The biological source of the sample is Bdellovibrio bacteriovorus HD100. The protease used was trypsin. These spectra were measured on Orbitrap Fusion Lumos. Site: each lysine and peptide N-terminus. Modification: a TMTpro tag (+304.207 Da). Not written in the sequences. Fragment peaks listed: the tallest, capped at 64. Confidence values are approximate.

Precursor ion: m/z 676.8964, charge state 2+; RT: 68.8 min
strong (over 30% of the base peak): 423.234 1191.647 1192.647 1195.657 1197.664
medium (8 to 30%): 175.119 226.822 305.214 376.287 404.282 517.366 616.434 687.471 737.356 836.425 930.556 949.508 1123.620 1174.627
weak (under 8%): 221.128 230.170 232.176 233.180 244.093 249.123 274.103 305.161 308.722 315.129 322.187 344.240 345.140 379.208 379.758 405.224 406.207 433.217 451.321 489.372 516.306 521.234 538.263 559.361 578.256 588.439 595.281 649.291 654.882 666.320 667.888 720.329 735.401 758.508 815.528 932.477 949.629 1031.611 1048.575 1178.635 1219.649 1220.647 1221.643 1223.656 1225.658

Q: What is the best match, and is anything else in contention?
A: VLVAAGDTFR
Confidence: confident

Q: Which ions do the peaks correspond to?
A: 423.234 is y3; 404.282 is b1; 949.508 is y9; 616.434 is b3; 517.366 is b2; 930.556 is b7; 175.119 is y1; 376.287 is a1; 687.471 is b4; 737.356 is y7; 836.425 is y8; 305.214 is intact tag; 758.508 is b5; 305.161 is y2-NH3; 666.320 is y6; 322.187 is y2; 406.207 is y3-NH3; 595.281 is y5; 1031.611 is b8; 667.888 is precursor-H2O(2+); 521.234 is y4-NH3; 720.329 is y7-NH3; 815.528 is b6; 538.263 is y4; 315.129 is AAGD internal; 221.128 is TF-CO internal; 578.256 is y5-NH3; 588.439 is a3; 274.103 is GDT internal; 244.093 is AGD internal; 405.224 is y3-H2O; 345.140 is AGDT internal; 932.477 is y9-NH3; 249.123 is TF internal; 489.372 is a2; 649.291 is y6-NH3

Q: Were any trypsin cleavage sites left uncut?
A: None were missed.